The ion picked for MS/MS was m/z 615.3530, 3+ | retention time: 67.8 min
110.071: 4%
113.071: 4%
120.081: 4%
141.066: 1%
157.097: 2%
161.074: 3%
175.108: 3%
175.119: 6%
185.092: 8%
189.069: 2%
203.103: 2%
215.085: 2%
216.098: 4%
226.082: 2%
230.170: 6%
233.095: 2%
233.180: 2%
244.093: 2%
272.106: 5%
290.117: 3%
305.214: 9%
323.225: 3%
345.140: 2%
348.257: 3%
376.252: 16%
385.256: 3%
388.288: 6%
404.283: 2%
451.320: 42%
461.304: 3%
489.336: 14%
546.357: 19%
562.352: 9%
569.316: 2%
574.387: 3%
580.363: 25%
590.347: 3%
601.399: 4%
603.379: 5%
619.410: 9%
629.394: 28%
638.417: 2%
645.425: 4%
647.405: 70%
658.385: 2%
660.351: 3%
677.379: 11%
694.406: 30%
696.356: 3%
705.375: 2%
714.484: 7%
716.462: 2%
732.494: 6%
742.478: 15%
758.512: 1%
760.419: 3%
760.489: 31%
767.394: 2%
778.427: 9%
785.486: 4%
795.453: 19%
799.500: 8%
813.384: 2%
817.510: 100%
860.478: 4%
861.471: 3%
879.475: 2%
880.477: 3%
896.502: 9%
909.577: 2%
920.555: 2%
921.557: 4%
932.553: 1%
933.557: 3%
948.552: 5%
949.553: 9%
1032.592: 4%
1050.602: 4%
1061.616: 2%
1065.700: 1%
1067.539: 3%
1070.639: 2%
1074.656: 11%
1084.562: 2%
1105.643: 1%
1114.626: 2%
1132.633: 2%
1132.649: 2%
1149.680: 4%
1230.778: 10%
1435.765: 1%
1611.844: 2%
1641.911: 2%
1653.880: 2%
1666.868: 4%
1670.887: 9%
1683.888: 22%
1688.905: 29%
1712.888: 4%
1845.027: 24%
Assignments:
y(1) +K[TMTpro] 451.320
y(2) +E 580.363
y(3) +N 694.406
y(4) +T 795.453
y(5) +T 896.502
y(7) +GM 1084.562
b(1) +[TMTpro]-A 376.252
b(2) +L 489.336
b(3) +G 546.357
b(4) +T 647.405
b(5) +L 760.489
b(6) +G 817.510
b(7) +M 948.552
y(2)-H2O 562.352
y(3)-NH3 677.379
y(4)-NH3 778.427
y(5)-NH3 879.475
y(7)-NH3 1067.539
b(4)-H2O 629.394
b(5)-H2O 742.478
b(6)-H2O 799.500
b(9)-H2O 1132.633
a(1) 348.257
a(4) 619.410
a(5) 732.494
a(7) 920.555
internal-GM-CO 161.074
internal-TT-CO 175.108
internal-TT-H2O 185.092
internal-GM 189.069
internal-TT 203.103
internal-MT-H2O 215.085
internal-TN 216.098
internal-NE-H2O 226.082
internal-MT 233.095
internal-NE 244.093
internal-GMT-H2O 272.106
internal-GMT 290.117
internal-TNE 345.140
tag ion 305.214
Suggested sequence: [TMTpro]-ALGTLGMTTNEK[TMTpro] (prob. 0.99)
Modified residues: a TMTpro tag on the N-terminus and a TMTpro tag on K12; Error: +0.1 ppm; Matched intensity: 67%; Backbone bonds with an ion: 11 of 11; Precursor neutral mass: 1843.037 Da

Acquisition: The origin of the sample is Rattus norvegicus. The sample: material: hippocampus; time: young adult (8 weeks old at start); tmt mix: ethanol gavage and water gavage rats; fraction: 11. The proteins had been digested by trypsin. Instrument: Q Exactive HF.